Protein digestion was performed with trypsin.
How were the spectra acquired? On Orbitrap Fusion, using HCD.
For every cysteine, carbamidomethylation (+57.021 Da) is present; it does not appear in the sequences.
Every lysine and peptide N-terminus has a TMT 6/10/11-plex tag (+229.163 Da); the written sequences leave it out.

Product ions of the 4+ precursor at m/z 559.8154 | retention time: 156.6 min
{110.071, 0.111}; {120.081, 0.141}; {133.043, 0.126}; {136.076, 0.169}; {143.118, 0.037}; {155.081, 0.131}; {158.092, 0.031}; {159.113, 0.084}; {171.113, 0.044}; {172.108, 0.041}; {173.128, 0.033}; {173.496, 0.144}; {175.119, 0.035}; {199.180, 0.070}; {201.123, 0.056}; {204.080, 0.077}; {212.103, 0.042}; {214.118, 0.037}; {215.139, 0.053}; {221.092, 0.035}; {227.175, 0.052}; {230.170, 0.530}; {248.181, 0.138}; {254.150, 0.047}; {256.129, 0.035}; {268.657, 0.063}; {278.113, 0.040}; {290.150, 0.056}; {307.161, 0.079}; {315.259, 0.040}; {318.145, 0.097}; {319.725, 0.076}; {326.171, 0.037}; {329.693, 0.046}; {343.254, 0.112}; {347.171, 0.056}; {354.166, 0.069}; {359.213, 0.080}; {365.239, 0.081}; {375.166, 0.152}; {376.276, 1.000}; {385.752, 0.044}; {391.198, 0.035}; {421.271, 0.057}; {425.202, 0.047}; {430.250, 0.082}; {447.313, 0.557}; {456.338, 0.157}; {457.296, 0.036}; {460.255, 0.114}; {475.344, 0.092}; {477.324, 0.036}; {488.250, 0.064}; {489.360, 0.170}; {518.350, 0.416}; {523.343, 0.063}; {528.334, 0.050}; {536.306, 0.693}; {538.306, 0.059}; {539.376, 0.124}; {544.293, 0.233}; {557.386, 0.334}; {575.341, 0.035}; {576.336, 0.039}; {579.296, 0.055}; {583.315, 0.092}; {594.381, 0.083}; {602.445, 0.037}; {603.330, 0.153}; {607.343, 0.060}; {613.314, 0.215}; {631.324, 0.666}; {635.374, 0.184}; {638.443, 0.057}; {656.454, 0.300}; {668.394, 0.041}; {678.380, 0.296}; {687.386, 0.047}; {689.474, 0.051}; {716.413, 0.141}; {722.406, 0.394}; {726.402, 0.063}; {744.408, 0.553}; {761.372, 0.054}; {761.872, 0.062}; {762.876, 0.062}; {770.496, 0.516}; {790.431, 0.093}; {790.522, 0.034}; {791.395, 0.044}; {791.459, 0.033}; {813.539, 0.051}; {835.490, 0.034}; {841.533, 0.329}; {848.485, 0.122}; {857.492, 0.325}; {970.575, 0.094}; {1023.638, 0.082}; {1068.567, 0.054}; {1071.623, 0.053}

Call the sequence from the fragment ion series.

Precursor m/z 559.8154 at 4+ works out to 2235.232 Da neutral mass.

We read the y series from the C-terminus, starting from water plus a proton (19.018):
y1 376.276: +357.258 = K(+229.16)
y2 447.313: +71.037 = A
y3 518.350: +71.037 = A
y4 678.380: +160.030 = C(+57.02)
y5 791.459: +113.079 = L/I
y6 848.485: +57.026 = G
y8 1068.567: +220.082 = a mass that would fit G + Y
MH+ - last y ion: 1167.67 = an unread stretch

The b ladder begins at 1.007 (a proton) and is read from the N-terminus:
b1 359.213: +358.206 = E with the terminal +229.16
b2 430.250: +71.037 = A
b3 544.293: +114.043 = N
b4 631.324: +87.031 = S
b5 744.408: +113.084 = L/I
b6 857.492: +113.084 = L/I
b7 970.575: +113.083 = L/I
b8 1071.623: +101.048 = T

Joining the ladders at b 1071.623 and y 1068.567: 97.06 = P

Putting the steps together: EANSLLLTP<gap 220.082>GLCAAK. This is not a full sequence. I and L are not distinguished.

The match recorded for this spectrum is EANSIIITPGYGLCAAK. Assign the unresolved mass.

GY accounts for the 220.082 gap (calc. 220.085).
Peptide mass: 2235.234 Da (calculated).

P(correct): 99%
Assignments: {"Imm-C(cam)": 133.04, "Imm-Y": 136.08, "intact tag": 230.17, "internal-TPG": 256.13, "internal-GYG": 278.11, "internal-PGY": 318.15, "b1+": 359.21, "internal-PGYG": 375.17, "y1+": 376.28, "internal-GYGL": 391.20, "b2+": 430.25, "y2+": 447.31, "internal-PGYGL": 488.25, "y3+": 518.35, "b3+": 544.29, "y9++": 583.32, "a4+": 603.33, "b4-H2O+": 613.31, "b4+": 631.32, "y4+": 678.38, "a5+": 716.41, "b5-H2O+": 726.40, "b5+": 744.41, "y5+": 791.46, "y6+": 848.49, "b6+": 857.49, "b7+": 970.58, "y8+": 1068.57, "b8+": 1071.62}
Apparently also in the isolation window: LITVNALSVCK (3+, m/z 559.34): b2+ 456.34, y2+ 536.31, b3+ 557.39, y3+ 635.37, b4+ 656.45, y4+ 722.41, b5+ 770.50, y5+ 835.49, b6+ 841.53